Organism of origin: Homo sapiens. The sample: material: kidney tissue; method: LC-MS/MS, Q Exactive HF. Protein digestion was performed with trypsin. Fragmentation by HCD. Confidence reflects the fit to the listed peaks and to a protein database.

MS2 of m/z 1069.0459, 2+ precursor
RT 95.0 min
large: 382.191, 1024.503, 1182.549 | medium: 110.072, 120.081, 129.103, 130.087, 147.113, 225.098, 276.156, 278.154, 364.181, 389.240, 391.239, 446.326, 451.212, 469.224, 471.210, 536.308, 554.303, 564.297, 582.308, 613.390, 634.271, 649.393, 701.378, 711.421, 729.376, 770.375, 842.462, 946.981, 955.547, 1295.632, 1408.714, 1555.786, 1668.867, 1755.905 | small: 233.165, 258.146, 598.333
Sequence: MIHSLFLINC[Carbamidomethyl]SGDIFLEK
P(correct): 0.99
Elemental formula: C97H153N23O27S2 | Calculated monoisotopic mass: 2136.0748 Da | Cleavages seen: 12 of 17 | Source protein: AP-3 complex subunit mu-1 (AP3M1, Q9Y2T2) | Observed mass: 2136.077 Da | Order not shown by the fragments: M1-I2, N9-D13
Labelled peaks:
147.113  y1
276.156  y2
389.240  y3
536.308  y4
649.393  y5
1182.549  y10
1295.632  y11
1408.714  y12
1555.786  y13
1668.867  y14
1755.905  y15
946.981  y16 2+
382.191  b3
469.224  b4
582.308  b5
729.376  b6
842.462  b7
955.547  b8
129.103  y1-H2O
130.087  y1-NH3
258.146  y2-H2O
364.181  b3-H2O
451.212  b4-H2O
564.297  b5-H2O
701.378  a6
225.098  internal-HS
110.072  immonium H
120.081  immonium F